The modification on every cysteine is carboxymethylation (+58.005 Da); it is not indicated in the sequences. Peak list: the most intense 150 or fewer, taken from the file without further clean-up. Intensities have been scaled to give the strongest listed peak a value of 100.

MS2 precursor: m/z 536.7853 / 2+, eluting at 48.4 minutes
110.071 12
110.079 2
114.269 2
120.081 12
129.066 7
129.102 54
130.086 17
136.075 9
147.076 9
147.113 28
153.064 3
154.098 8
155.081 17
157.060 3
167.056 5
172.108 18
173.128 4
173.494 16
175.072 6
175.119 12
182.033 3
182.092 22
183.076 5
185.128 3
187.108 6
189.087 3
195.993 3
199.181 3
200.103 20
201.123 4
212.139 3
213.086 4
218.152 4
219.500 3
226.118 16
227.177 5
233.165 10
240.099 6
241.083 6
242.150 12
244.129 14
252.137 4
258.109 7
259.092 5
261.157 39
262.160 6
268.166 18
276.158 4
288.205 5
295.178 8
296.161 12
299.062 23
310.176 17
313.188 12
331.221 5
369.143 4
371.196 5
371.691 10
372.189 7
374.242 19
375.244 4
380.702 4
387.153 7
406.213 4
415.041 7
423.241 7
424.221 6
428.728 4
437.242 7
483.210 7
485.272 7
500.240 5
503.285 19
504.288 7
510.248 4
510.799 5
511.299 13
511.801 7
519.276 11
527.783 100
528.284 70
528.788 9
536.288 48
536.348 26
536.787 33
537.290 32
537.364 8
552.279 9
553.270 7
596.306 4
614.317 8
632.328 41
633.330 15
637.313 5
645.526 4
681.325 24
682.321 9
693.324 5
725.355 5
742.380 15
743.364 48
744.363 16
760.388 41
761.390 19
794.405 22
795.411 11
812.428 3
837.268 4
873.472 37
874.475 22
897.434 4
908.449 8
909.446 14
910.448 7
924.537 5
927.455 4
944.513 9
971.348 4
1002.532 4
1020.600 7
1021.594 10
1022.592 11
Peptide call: QAIQEELNK
How sure: 99%
Modifications: none
Formula: C45H77N13O17
Theoretical neutral mass: 1071.5560 Da
Error: +0.0 ppm
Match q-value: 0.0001
Protein match: Serine/threonine-protein kinase MRCK alpha (CDC42BPA, Q5VT25)
Location: 894-902
Species: Homo sapiens
Order not fixed by the main ion series: none
Fragment annotation: 147.113 y1, 261.157 y2, 374.242 y3, 503.285 y4, 632.328 y5, 760.388 y6, 380.702 y6(2+), 873.472 y7, 437.242 y7(2+), 944.513 y8, 200.103 b2, 313.188 b3, 129.102 y1-H2O, 130.086 y1-NH3, 244.129 y2-NH3, 485.272 y4-H2O, 614.317 y5-H2O, 742.380 y6-H2O, 743.364 y6-NH3, 371.691 y6-H2O(2+), 428.728 y7-NH3(2+), 182.092 b2-H2O, 183.076 b2-NH3, 295.178 b3-H2O, 296.161 b3-NH3, 423.241 b4-H2O, 424.221 b4-NH3, 552.279 b5-H2O, 553.270 b5-NH3, 681.325 b6-H2O, 794.405 b7-H2O, 908.449 b8-H2O, 172.108 a2, 527.783 parent-H2O(2+), 536.787 parent(2+), 185.128 internal AI, 240.099 internal QE-H2O, 241.083 internal EE-H2O, 242.150 internal IQ, 258.109 internal QE, 259.092 internal EE, 369.143 internal QEE-H2O, 371.196 internal IQE, 387.153 internal QEE, 500.240 internal IQEE, 262.160 y2 iso1, 375.244 y3 iso1, 504.288 y4 iso1, 528.284 parent-H2O(2+) iso1, 528.788 parent-H2O(2+) iso2, 537.290 parent(2+) iso1, 633.330 y5 iso1, 744.363 y6-NH3 iso1, 761.390 y6 iso1, 795.411 b7-H2O iso1, 874.475 y7 iso1

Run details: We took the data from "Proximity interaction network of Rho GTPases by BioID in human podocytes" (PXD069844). Derived from Homo sapiens. Recorded for this sample: material: immortalized podocytes, streptavidin pulldown; treatment: BioID bait Cdc42; genotype: wild type. Protein cleavage by trypsin. For these measurements the instrument was Orbitrap Fusion.